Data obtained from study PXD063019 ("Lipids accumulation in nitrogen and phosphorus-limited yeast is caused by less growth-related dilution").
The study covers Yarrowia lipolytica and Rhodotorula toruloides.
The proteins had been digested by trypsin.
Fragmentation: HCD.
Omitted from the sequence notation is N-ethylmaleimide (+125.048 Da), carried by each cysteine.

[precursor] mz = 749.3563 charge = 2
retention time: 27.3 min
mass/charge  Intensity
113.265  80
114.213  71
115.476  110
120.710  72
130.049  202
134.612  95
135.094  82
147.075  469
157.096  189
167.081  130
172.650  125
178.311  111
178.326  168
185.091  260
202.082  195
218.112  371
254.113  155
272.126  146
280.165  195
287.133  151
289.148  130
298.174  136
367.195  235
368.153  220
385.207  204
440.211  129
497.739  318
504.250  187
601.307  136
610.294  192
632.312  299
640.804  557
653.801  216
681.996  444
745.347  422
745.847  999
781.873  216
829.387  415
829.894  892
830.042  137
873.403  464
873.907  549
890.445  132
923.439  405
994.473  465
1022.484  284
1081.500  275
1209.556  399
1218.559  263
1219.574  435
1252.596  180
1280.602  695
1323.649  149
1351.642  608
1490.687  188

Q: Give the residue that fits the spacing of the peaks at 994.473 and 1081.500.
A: The distance between the peaks is 87.027, which fits the residue mass of serine (S), 87.032.

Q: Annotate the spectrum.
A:
m/z 147.075: y1
m/z 218.112: y2
m/z 289.148: y3
m/z 504.250: b4
m/z 632.312: b5
m/z 923.439: b7
m/z 994.473: b8
m/z 497.739: b8²⁺
m/z 1081.500: b9
m/z 1209.556: b10
m/z 1280.602: b11
m/z 640.804: b11²⁺
m/z 1351.642: b12
m/z 130.049: y1-NH3
m/z 272.126: y3-NH3
m/z 1252.596: a11
m/z 287.133: internal QAS

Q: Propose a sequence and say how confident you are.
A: RFAEQYQASQAAQ
Estimated probability: 99%
Competing matches: n/a